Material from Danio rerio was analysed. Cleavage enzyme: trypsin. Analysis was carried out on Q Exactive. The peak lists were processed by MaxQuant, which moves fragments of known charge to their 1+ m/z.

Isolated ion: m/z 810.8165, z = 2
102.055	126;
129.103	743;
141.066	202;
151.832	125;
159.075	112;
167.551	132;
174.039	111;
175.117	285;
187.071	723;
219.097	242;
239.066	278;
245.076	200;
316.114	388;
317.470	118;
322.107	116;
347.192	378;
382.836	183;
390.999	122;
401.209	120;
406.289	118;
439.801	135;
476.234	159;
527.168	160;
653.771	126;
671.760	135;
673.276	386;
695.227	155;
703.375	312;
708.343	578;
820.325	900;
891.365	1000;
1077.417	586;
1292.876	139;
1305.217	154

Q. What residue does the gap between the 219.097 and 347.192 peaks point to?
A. Observed difference: 128.095. Matching residue: lysine (K). Residue mass: 128.095.

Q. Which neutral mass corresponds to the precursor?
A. By the relation M = (m/z − 1.00728) × 2, M is 1619.618 Da.

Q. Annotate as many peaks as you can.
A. y2 at 219.097, y3 at 347.192, y4 at 476.234, y8 at 820.325, y9 at 891.365, b2 at 187.071, b3 at 316.114, b5-NH3 at 527.168, a2 at 159.075, internal DE at 245.076, imm. E at 102.055

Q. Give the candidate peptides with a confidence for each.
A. {"ADENNGEAGGDDEKAE": "99%"}

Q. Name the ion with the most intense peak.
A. m/z 891.365 is due to y9, that is, the last 9 residues (AGGDDEKAE), charge 1+.

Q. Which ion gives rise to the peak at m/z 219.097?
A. m/z 219.097: y2, the last 2 residues (AE), charge 1+.

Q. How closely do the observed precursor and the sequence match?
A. Theoretical m/z = 810.8164, thus error = +0.1 ppm.